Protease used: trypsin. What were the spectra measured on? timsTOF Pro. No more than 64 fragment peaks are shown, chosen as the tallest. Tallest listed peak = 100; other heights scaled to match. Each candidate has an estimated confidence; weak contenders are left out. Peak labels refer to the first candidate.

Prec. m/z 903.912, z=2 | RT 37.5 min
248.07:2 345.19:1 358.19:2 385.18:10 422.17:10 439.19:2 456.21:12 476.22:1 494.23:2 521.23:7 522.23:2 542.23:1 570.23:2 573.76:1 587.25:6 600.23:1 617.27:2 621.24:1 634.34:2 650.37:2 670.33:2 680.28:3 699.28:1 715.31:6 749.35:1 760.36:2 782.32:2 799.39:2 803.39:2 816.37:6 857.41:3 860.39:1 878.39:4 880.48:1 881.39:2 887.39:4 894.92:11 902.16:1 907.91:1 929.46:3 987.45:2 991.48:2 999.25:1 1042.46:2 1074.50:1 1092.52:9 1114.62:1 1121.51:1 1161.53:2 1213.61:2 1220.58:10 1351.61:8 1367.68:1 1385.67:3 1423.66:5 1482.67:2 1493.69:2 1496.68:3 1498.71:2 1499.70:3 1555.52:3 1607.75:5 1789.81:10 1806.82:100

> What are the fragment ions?
422.17 y3; 521.23 y4; 634.34 y5; 749.35 y6; 878.39 y7; 991.48 y8; 1092.52 y9; 1220.58 y10; 1351.61 y11; 1493.69 y13; 1607.75 y14; 385.18 b4; 456.21 b5; 587.25 b6; 715.31 b7; 816.37 b8; 929.46 b9; 1385.67 b13; 860.39 y7-H2O; 1074.50 y9-H2O; 439.19 b5-NH3; 570.23 b6-NH3; 1367.68 b13-H2O; 894.92 parent-H2O^2; 1806.82 parent

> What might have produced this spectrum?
{"AQNAAMQTLEDLVC[+57.0215]DK": "99%"}

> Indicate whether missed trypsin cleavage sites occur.
None present.